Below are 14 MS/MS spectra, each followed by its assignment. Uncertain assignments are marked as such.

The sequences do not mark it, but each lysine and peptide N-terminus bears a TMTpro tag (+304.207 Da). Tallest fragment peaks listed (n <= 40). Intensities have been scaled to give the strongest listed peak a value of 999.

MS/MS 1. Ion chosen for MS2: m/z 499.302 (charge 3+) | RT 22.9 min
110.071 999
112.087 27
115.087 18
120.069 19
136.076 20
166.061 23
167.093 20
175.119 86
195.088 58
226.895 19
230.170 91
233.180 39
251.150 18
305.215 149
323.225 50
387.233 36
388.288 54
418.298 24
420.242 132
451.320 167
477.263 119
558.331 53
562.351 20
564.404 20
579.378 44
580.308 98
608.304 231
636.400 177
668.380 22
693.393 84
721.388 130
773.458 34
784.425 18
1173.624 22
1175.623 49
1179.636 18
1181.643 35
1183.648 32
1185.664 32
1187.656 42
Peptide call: RNPEMLK [90%]
PTMs: only the fixed ones
Molecular formula: C53[13C]14H116N14[15N]4O17S
Monoisotopic mass: 1494.8838 Da
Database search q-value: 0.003
Observed mass: 1494.884 Da
Residues the ladder does not order: R1-M5
Peak annotations:
Imm-R-17 112.09
cleaved tag 305.22
y1 451.32
b2-17 558.33
y2 564.40
b4-17 784.43

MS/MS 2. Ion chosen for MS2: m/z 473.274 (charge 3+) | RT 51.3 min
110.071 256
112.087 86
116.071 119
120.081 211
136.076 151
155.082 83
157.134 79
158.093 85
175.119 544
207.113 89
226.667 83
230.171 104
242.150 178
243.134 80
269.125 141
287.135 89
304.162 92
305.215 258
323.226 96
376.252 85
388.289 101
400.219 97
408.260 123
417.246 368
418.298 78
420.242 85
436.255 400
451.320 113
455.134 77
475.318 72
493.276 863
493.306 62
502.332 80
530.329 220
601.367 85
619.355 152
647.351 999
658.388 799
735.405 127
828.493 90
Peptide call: MGPGIGAILER [99%]
PTMs: only the fixed ones
Molecular formula: C56[13C]7H109N15[15N]2O17S
Monoisotopic mass: 1416.8084 Da
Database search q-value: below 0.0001
Observed mass: 1416.800 Da
Residues the ladder does not order: none
Peak annotations:
Imm-R-17 112.09
internal GP 155.08
y1-17 158.09
y1 175.12
internal IGA 242.15
internal LE 243.13
y2-17 287.14
y2 304.16
cleaved tag 305.22
y3-17 400.22
a1 408.26
y3 417.25
b1 436.26
b2 493.28
y4 530.33
y5 601.37
a4 619.36
b4 647.35
y6 658.39
y8 828.49

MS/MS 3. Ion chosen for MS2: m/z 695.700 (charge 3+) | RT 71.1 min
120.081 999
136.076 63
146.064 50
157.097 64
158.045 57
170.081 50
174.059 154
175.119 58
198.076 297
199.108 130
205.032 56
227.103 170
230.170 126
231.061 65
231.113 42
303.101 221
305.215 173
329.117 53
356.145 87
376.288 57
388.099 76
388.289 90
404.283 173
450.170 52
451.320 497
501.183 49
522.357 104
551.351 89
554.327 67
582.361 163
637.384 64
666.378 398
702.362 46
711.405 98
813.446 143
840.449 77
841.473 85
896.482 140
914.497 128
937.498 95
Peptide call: VFDFTFSPEEMK [99%]
PTMs: only the fixed ones
Molecular formula: C85[13C]14H147N15[15N]4O27S
Monoisotopic mass: 2084.0786 Da
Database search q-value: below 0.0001
Observed mass: 2084.078 Da
Residues the ladder does not order: F6-S7
Peak annotations:
Imm-F 120.08
internal PE-28 199.11
internal PE 227.10
cleaved tag 305.22
internal PEE 356.15
a1 376.29
b1 404.28
y1 451.32
b2 551.35
y2 582.36
b3 666.38
y3 711.41
b4 813.45
y4 840.45
b5-18 896.48
b5 914.50
y5 937.50

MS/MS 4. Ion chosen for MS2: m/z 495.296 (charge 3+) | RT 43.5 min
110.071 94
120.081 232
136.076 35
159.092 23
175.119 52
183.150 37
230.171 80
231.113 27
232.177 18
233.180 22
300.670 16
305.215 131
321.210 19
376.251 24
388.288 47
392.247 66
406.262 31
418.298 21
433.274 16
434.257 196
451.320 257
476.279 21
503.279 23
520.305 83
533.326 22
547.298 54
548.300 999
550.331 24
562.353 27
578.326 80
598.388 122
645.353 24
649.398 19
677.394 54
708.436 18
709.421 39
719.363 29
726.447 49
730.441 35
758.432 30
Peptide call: ENPLQFK [99%]
PTMs: only the fixed ones
Molecular formula: C56[13C]14H112N12[15N]4O18
Monoisotopic mass: 1482.8692 Da
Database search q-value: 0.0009
Observed mass: 1482.866 Da
Residues the ladder does not order: none
Peak annotations:
Imm-F 120.08
cleaved tag 305.22
a1 406.26
b1 434.26
y1 451.32
a2 520.31
b2 548.30
y2 598.39
b3 645.35
y3-18 708.44
y3-17 709.42
y3 726.45
a4 730.44
b4 758.43

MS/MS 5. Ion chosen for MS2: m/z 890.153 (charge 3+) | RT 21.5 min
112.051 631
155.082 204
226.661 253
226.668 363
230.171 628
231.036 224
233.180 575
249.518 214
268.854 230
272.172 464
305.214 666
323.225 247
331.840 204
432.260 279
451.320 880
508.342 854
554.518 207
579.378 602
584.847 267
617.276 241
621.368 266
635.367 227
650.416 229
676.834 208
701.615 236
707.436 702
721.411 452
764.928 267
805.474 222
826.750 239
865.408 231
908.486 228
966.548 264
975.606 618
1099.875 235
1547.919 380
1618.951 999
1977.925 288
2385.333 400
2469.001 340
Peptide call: KEGTGSTATSSSSTAGAAGK [99%]
PTMs: only the fixed ones
Molecular formula: C92[13C]21H193N25[15N]6O41
Monoisotopic mass: 2667.4497 Da
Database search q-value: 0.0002
Observed mass: 2667.437 Da
Residues the ladder does not order: K1-S6, A8-T9, S13-A15
Peak annotations:
cleaved tag 305.21
y1 451.32
y2 508.34
y3 579.38
b6^2+ 584.85
b7^2+ 635.37
y4 650.42
y5 707.44
b9^2+ 721.41
b10^2+ 764.93
y8 966.55

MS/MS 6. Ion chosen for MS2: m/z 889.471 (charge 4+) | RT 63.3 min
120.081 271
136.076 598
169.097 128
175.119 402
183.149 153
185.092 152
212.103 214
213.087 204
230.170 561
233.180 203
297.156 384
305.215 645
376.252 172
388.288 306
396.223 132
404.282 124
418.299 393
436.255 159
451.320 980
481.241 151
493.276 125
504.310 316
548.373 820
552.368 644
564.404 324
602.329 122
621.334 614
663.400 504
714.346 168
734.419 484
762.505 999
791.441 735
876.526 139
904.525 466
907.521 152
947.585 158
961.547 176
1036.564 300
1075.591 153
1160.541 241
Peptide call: ITSGPFEPDLYKSEM[Oxidation]EVQDAELK [90%]
PTMs: oxidation on M15
Molecular formula: C140[13C]21H255N29[15N]6O51S
Monoisotopic mass: 3553.8684 Da
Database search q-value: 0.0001
Observed mass: 3553.855 Da
Residues the ladder does not order: T2-G4, P5-F6, P8-E21
Peak annotations:
Imm-F 120.08
Imm-Y 136.08
cleaved tag 305.22
b1 418.30
y1 451.32
y2 564.40
b4 663.40
b6 907.52
b7 1036.56
Apparently also in the isolation window: MGQLGLGNQTDAVPSPAQIM[Oxidation]YNGQPITK, 4+, precursor 889.22. Ions: b2 493.28, y2 552.37, b3 621.33, b4 734.42, y4 762.51, b5 791.44, b6 904.53, y6 947.59, b7 961.55, b8 1075.59

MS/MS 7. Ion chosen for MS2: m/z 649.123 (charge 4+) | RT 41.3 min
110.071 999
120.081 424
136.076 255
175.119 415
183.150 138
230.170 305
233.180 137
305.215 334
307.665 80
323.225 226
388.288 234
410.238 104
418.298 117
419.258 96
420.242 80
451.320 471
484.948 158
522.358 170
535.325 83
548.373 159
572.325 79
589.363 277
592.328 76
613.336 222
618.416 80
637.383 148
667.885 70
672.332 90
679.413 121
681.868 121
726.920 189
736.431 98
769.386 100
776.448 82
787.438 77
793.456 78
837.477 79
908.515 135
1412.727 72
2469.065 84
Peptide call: NLGFTAIPLHGQMSQSKR [90%]
PTMs: only the fixed ones
Molecular formula: C102[13C]14H191N29[15N]4O31S
Monoisotopic mass: 2592.4456 Da
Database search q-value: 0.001
Observed mass: 2592.463 Da
Residues the ladder does not order: L2-G3, I7-L9, G11-K17
Peak annotations:
Imm-H 110.07
Imm-F 120.08
y1 175.12
cleaved tag 305.22
b1 419.26
b3 589.36
y8^2+ 613.34
y9^2+ 681.87
b4 736.43
b5 837.48
b6 908.52

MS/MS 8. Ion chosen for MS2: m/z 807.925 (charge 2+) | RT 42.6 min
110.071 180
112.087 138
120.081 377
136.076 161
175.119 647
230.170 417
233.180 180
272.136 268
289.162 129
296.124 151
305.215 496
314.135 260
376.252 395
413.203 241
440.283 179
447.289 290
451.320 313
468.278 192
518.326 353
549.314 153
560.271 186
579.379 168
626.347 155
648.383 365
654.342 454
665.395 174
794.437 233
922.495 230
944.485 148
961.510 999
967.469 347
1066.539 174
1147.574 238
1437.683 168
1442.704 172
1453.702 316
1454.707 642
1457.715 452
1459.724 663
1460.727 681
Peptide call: YGEPSEVFINR [99%]
PTMs: only the fixed ones
Molecular formula: C67[13C]7H112N16[15N]2O22
Monoisotopic mass: 1613.8374 Da
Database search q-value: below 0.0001
Observed mass: 1613.835 Da
Residues the ladder does not order: G2-E3, P4-E6, F8-I9
Peak annotations:
Imm-R-17 112.09
Imm-F 120.08
Imm-Y 136.08
y1 175.12
y2-17 272.14
y2 289.16
internal EPS-18 296.12
cleaved tag 305.22
internal EPS 314.14
internal PSEV 413.20
a1 440.28
b1 468.28
y4 549.31
internal PSEVF 560.27
a3 626.35
y5 648.38
b3 654.34
y8-17 944.49
y8 961.51
b6 967.47
b7 1066.54
y10 1147.57

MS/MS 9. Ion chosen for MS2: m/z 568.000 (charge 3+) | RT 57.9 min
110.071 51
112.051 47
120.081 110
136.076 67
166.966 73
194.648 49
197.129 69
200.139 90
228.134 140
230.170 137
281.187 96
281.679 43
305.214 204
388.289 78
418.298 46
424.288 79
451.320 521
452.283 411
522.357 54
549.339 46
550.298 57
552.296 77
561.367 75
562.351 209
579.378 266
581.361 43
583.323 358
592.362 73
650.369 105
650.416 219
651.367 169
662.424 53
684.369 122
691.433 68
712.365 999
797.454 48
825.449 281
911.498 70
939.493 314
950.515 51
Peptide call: FMELNLAQK [99%]
PTMs: only the fixed ones
Molecular formula: C65[13C]14H130N14[15N]4O20S
Monoisotopic mass: 1700.9781 Da
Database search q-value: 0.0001
Observed mass: 1700.978 Da
Residues the ladder does not order: none
Peak annotations:
Imm-F 120.08
internal LN-28 200.14
internal LN 228.13
y2-17^2+ 281.68
cleaved tag 305.21
a1 424.29
y1 451.32
b1 452.28
y2-18 561.37
y2-17 562.35
y2 579.38
b2 583.32
y3 650.42
a3 684.37
b3 712.37
a4 797.45
b4 825.45
a5 911.50
b5 939.49

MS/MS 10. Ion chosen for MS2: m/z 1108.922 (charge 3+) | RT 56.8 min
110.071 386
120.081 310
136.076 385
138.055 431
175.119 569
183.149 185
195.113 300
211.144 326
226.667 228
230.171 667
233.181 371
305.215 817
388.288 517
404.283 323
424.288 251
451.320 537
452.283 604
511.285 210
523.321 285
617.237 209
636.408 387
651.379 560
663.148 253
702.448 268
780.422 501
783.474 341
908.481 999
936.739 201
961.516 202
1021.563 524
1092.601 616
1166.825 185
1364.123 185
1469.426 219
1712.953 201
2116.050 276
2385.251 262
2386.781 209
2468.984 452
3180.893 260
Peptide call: FAQEQIAPLVSTMDENSKM[Oxidation]EK [55%]; FAQEQIAPLVSTM[Oxidation]DENSKMEK [35%]
Observed mass: 3323.744 Da
Peak annotations (first sequence):
Imm-F 120.08
cleaved tag 305.22
a1 424.29
y1 451.32
b1 452.28
b2 523.32
b3 651.38
b4 780.42
b5 908.48
b6 1021.56
b7 1092.60

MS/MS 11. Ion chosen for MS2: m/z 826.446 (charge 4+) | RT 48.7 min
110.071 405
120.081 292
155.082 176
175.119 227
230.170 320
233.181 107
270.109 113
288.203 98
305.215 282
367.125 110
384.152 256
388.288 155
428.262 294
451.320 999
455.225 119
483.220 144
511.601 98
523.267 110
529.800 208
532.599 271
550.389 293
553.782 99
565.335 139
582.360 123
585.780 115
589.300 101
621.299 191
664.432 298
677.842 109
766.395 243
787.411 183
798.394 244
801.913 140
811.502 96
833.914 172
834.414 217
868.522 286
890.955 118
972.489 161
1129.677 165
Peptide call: RTEGVGPGVPGEVEMVKGQPFDVGPR [60%]; none of these [40%]
Observed mass: 3301.755 Da
Peak annotations:
Imm-F 120.08
y1 175.12
cleaved tag 305.22
y4 428.26
b8^2+ 529.80
y7 787.41
y9 972.49

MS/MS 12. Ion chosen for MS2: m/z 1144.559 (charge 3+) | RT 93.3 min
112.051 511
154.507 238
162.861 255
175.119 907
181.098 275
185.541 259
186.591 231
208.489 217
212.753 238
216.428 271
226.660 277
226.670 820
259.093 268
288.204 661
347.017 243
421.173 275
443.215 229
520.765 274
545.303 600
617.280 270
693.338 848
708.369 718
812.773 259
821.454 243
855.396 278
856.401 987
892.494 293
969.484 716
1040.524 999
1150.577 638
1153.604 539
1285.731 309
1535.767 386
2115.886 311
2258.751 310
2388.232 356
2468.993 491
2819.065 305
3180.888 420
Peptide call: TGDDYIAIGADEEELGSQIEEAIYQEIR [90%]
PTMs: only the fixed ones
Molecular formula: C142[13C]7H232N34[15N]2O56
Monoisotopic mass: 3430.6588 Da
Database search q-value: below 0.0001
Observed mass: 3430.655 Da
Residues the ladder does not order: T1-D4, G9-L15, G16-I19, Q25-E26
Peak annotations:
y1 175.12
internal EE 259.09
y2 288.20
internal YQE 421.17
internal IEEA 443.22
y4 545.30
b4 693.34
y5 708.37
y6 821.45
b5 856.40
y7 892.49
b6 969.48
b7 1040.52
y9 1150.58
b8 1153.60
y13 1535.77

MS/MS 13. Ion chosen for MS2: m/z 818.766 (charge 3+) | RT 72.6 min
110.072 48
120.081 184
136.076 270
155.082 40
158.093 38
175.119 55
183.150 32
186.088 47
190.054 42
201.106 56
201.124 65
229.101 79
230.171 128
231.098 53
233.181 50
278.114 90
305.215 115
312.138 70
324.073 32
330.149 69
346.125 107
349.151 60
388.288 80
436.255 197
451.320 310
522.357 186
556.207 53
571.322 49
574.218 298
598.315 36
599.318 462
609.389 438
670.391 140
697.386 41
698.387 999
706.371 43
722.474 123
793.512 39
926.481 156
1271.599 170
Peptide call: MYVPMTEDIYNAISAK [99%]
PTMs: only the fixed ones
Molecular formula: C98[13C]14H178N20[15N]4O32S2
Monoisotopic mass: 2453.2832 Da
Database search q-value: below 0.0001
Observed mass: 2453.276 Da
Residues the ladder does not order: P4-M5, T6-D8, I9-N11
Peak annotations:
Imm-Y 136.08
internal NA-28 158.09
internal NA 186.09
internal PM-28 201.11
internal IS 201.12
internal PM 229.10
internal TE 231.10
internal YN 278.11
cleaved tag 305.22
internal PMT-18 312.14
internal PMT 330.15
internal TED 346.13
internal YNA 349.15
b1 436.26
y1 451.32
y2 522.36
a2 571.32
internal PMTED 574.22
b2 599.32
y3 609.39
a3 670.39
b3 698.39
y4 722.47
y5 793.51
b5 926.48
b8 1271.60

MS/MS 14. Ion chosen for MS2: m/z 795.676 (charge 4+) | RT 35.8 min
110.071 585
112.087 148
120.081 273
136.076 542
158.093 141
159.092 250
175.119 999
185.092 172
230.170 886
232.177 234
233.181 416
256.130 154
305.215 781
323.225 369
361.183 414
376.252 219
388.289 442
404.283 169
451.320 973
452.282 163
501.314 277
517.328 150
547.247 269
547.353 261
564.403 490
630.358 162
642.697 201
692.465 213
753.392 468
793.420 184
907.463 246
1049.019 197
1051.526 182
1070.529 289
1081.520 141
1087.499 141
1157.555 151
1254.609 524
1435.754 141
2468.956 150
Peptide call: MKKNYM[Oxidation]SNPSYNYEIVNR [60%]; M[Oxidation]KKNYMSNPSYNYEIVNR [30%]
Observed mass: 3178.675 Da
Peak annotations (first sequence):
Imm-R-17 112.09
Imm-Y 136.08
y1-17 158.09
y1 175.12
cleaved tag 305.22
y4 501.31
y5 630.36
b8^3+ 642.70
y6 793.42
y7 907.46
y8 1070.53
y9 1157.56
y10 1254.61

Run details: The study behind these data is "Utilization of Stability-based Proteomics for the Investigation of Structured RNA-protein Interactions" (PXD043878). The sample was obtained from Homo sapiens. Experimental condition: strain: LNCaP; material: nuclear lysate. The protein sample was treated with trypsin for digestion. The spectra come from Orbitrap Exploris 480, and fragmentation was by HCD.